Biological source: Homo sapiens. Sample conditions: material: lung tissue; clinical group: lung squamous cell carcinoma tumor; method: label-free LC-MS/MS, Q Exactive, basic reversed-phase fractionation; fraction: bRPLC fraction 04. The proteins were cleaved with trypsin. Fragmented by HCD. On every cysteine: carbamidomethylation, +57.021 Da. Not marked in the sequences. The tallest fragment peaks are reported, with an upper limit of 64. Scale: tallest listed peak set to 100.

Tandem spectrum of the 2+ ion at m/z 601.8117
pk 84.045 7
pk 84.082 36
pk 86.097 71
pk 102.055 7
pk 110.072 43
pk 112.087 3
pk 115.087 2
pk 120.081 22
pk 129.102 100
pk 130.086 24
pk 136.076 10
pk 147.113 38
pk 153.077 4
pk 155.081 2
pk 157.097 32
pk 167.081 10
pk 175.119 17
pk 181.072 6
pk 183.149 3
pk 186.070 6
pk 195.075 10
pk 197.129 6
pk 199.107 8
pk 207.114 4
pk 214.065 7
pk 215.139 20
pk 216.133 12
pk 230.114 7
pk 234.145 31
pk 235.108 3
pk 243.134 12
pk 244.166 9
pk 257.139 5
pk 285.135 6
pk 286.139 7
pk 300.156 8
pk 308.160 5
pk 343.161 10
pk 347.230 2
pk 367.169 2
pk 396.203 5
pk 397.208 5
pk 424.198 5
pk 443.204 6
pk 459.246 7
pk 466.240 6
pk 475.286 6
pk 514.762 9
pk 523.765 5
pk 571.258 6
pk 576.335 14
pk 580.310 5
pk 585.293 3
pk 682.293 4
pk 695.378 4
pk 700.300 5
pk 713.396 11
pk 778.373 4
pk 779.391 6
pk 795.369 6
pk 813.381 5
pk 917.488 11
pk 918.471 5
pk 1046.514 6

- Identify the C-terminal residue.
  K, lysine.

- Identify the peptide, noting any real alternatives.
  [Carbamyl]-LEGFHTQISK
How sure: 99%

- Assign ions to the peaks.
    147.113 y(1)+
  234.145 y(2)+
  347.230 y(3)+
  475.286 y(4)+
  576.335 y(5)+
  713.396 y(6)+
  917.488 y(8)+
  459.246 y(8)++
  1046.514 y(9)+
  523.765 y(9)++
  157.097 b(1)+
  286.139 b(2)+
  343.161 b(3)+
  130.086 y(1)-NH3+
  216.133 y(2)-H2O+
  695.378 y(6)-H2O+
  514.762 y(9)-H2O++
  129.102 a(1)+
  230.114 internal TQ
  257.139 internal FH-CO
  285.135 internal FH
  443.204 internal GFHT
  84.045 Imm-E-H2O
  84.082 Imm-K-NH3
  86.097 Imm-L/I
  102.055 Imm-E
  110.072 Imm-H
  120.081 Imm-F